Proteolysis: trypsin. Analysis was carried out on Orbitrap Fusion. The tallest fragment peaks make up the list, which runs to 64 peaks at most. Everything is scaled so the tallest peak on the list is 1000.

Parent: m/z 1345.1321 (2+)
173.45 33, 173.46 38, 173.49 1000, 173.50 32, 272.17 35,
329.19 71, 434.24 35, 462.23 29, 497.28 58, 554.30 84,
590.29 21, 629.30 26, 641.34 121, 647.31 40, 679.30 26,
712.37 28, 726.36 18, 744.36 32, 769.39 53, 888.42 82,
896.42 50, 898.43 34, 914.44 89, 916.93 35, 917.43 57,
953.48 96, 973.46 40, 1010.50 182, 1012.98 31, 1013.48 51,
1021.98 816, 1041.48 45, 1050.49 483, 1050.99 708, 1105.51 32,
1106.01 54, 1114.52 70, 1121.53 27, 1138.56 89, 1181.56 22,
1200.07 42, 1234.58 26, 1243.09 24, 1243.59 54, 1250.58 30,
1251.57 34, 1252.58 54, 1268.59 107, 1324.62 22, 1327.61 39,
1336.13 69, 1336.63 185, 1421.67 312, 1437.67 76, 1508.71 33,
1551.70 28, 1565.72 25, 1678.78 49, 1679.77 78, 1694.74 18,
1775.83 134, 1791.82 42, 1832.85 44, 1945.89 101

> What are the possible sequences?
GFSGLQGPP[Oxidation]GPP[Oxidation]GSPGEQGPSGASGPAGPR - good

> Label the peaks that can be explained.
1021.98: y23²⁺ | 1050.99: y24²⁺ M+1 | 1050.49: y24²⁺ | 1421.67: y16 | 1336.63: p-NH3²⁺ | 1010.50: y12 | 1775.83: y20 | 641.34: y7 | 1268.59: b14 | 1945.89: y22 | 953.48: y11 | 914.44: b10 | 1138.56: y13 | 554.30: y6 | 888.42: y20²⁺ | 1679.77: b18 | 329.19: y3 | 1114.52: y25²⁺ | 1336.13: p-H2O²⁺ | 497.28: y5 | 917.43: y21²⁺ M+1 | 1106.01: y25-NH3²⁺ | 1243.59: y28²⁺ M+1 | 769.39: y9 | 1013.48: y23-H2O²⁺ M+1 | 896.42: b10-H2O | 1678.78: y19 | 1041.48: y24-H2O²⁺ | 1832.85: y21 | 647.31: b7 | 973.46: y22²⁺ | 916.93: y21²⁺ | 272.17: y2 | 434.24: a5 | 1251.57: b14-H2O M+1 | 1508.71: y17 | 744.36: b8 | 1105.51: y25-H2O²⁺ | 1012.98: y23-H2O²⁺ | 1250.58: b14-H2O | 462.23: b5 | 1551.70: b17 | 712.37: y8 | 1121.53: y13-NH3 | 1234.58: y28-NH3²⁺ | 629.30: b7-H2O | 1565.72: y18 | 1243.09: y28²⁺ | 1324.62: y15 | 1181.56: b13 | 590.29: b6 | 726.36: b8-H2O

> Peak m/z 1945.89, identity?
That's y22 at m/z 1945.89, in other words the last 22 residues (PGPPGSPGEQGPSGASGPAGPR), charge 1+.

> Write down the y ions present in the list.
y2, y3, y5, y6, y7, y8, y9, y11, y12, y13, y15, y16, y17, y18, y19, y20, y21, y22, y23, y24, y25 and y28.